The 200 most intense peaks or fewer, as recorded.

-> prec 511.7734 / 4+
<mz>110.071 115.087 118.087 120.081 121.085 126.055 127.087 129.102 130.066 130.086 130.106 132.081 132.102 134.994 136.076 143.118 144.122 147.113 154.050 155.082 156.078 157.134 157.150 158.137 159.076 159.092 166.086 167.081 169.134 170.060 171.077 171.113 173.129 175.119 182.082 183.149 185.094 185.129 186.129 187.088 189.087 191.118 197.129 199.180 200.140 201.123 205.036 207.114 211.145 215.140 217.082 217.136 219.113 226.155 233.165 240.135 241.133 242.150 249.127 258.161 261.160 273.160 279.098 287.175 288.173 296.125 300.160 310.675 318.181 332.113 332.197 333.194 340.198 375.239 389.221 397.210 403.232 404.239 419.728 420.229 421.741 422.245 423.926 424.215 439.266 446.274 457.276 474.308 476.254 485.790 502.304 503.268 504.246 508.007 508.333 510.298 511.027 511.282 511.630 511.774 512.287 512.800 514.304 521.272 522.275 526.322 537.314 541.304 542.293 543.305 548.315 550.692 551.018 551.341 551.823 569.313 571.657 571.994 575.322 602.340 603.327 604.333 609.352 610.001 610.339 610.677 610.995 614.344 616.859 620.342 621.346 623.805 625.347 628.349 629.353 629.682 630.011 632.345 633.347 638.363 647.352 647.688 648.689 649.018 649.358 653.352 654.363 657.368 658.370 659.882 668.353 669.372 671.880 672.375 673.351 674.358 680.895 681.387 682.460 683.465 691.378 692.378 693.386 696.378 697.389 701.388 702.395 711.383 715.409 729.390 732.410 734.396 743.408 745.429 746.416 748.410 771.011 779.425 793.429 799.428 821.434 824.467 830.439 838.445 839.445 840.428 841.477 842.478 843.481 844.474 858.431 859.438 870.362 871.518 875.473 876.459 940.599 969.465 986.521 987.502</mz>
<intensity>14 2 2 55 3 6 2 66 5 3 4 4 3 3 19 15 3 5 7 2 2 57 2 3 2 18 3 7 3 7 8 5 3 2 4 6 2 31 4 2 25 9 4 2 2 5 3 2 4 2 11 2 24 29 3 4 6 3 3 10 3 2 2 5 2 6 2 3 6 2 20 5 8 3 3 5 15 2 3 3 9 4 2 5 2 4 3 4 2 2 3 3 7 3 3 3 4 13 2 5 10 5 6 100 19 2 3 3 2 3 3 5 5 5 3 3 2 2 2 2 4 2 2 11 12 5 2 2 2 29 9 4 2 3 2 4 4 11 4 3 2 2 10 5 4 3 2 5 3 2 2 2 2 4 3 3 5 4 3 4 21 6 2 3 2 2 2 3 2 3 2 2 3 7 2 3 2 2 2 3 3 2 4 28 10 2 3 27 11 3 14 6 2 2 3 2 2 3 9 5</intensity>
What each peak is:
ion	m/z
y1-18	129.102
y1-17	130.086
y1-18 isotope	130.106
y1	147.113
imm W	159.092
a2	189.087
b2	217.082
b3	332.113
y2	333.194
y7^2+	421.741
y7^2+ isotope	422.245
y3	446.274
y8^2+	485.790
precursor^4+	511.774
y9-18^2+	541.304
y15^3+	571.657
y15^3+ isotope	571.994
y4	575.322
y16^3+	610.001
y16^3+ isotope	610.339
y16^3+ 2nd isotope	610.677
y5	632.345
y5 isotope	633.347
y6	745.429
y7-18	824.467
y7	842.478
y7 isotope	843.481
Sequences that fit:
1. SEDAIRTATEKPLGELWK, 90%
Precursor mass error: +0.4 ppm
Source protein: Thymidylate kinase (DTYMK, P23919)
Observed mass: 2043.064 Da
Probable co-eluting peptide: ALFAVPKNY, 2+, precursor 511.79. Ions: y1 182.082, b2 185.129, y2 296.125, b3 332.197, b4 403.232, b5 502.304, y4 521.272, y5 620.342, y6 691.378, y7 838.445

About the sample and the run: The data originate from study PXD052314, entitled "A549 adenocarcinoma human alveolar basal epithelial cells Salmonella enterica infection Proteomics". The study's record names Escherichia coli and Homo sapiens. Recorded for this sample: strain: A549; material: cells. Measurement was carried out with no protease digestion. Tandem mass spectra were obtained on Orbitrap Exploris 480 by means of HCD fragmentation.